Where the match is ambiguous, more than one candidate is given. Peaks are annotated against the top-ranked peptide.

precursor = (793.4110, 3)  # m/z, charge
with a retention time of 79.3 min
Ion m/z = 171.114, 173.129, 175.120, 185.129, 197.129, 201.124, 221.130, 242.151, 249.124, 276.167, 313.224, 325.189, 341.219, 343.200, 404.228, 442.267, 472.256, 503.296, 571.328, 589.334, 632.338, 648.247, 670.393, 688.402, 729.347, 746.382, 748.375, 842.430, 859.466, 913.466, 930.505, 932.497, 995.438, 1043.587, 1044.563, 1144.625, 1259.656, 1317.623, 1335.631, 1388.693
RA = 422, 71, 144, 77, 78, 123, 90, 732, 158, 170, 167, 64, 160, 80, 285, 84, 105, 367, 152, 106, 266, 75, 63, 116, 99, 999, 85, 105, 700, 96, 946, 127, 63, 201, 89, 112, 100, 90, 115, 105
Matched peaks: y1+ at 175.120, y2+ at 276.167, y3+ at 404.228, y4+ at 503.296, y5+ at 632.338, y6+ at 746.382, y7+ at 859.466, y8+ at 930.505, y9+ at 1043.587, y10+ at 1144.625, y11+ at 1259.656, y12+ at 1388.693, b2+ at 171.114, b3+ at 242.151, b4+ at 341.219, b5+ at 442.267, b6+ at 589.334, b7+ at 688.402, b13+ at 1335.631, y6-NH3+ at 729.347, y7-NH3+ at 842.430, y8-NH3+ at 913.466, b6-H2O+ at 571.328, b7-H2O+ at 670.393, b13-H2O+ at 1317.623, a4+ at 313.224, VT-CO internal at 173.129, LA internal at 185.129, VT internal at 201.124, TF-CO internal at 221.130, TF internal at 249.124
Peptide call: GLAVTFVSSQEDTLALNEVQTR
Probability correct: 99%
Chemical formula: C102H168N28O37; Monoisotopic mass: 2377.2125 Da; Mass error: -0.6 ppm; Share of listed intensity explained: 91%; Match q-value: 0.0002; Protein match: RNA helicase (PF3D7_0209800, Q9TY94); Species: Plasmodium falciparum; Measured neutral mass: 2377.211 Da

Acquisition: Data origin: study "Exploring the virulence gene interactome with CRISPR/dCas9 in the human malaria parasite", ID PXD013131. organism=Plasmodium falciparum 3D7. The sample: strain: 3D7. The digestion used trypsin. Instrument = Q Exactive HF-X; fragmentation = HCD.